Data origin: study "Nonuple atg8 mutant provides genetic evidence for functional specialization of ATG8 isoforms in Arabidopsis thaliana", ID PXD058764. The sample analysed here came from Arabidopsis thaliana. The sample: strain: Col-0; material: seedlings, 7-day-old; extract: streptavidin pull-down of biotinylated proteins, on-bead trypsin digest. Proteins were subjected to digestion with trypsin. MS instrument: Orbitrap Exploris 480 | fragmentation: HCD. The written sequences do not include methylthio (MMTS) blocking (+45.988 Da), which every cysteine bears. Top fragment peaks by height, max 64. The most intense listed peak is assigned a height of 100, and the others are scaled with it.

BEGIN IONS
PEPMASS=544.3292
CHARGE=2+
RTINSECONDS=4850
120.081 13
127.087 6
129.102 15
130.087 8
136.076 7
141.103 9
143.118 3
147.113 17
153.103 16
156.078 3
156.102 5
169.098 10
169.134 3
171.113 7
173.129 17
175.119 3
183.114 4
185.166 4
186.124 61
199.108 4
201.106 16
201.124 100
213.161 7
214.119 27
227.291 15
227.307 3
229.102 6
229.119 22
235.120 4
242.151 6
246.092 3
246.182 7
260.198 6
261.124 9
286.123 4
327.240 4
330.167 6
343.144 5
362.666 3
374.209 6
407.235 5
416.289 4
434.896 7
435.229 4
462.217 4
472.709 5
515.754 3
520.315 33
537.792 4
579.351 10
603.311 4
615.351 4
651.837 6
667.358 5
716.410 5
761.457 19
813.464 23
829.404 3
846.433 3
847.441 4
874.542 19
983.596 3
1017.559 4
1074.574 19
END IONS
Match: NVIGALPYLK
Probability: 0.99
Elemental formula: C52H86N12O13; Matched intensity: 33%; Bond coverage: 5 of 9; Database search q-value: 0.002; Stretches of unproven order: N1-V2, G4-L6, P7-Y8
Peak assignments: 129.102 (y1-H2O), 130.087 (y1-NH3), 136.076 (immonium Y), 147.113 (y1), 186.124 (a2), 214.119 (b2), 242.151 (internal IGA), 260.198 (y2), 374.209 (internal LPY), 520.315 (y4), 761.457 (y7), 874.542 (y8)